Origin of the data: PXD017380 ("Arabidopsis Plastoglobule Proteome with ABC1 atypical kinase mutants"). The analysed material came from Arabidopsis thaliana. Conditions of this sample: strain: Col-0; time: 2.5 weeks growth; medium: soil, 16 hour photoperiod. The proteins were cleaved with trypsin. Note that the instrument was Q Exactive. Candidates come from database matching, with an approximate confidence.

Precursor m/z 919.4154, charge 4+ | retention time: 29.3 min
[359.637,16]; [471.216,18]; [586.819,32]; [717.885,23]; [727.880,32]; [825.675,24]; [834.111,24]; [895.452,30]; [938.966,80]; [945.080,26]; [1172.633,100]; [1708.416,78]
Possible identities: {"ASDAGVGSGSYSGGEEDGSQSSSLDQSPATSSESLKPR": "60%", "something else": "40%"}
Precursor neutral mass: 3673.632 Da
Ions assigned:
[359.637,16] n/a; [471.216,18] n/a; [586.819,32] y11++; [717.885,23] n/a; [727.880,32] n/a; [825.675,24] n/a; [834.111,24] n/a; [895.452,30] y17++; [938.966,80] y18++; [945.080,26] n/a; [1172.633,100] y11; [1708.416,78] n/a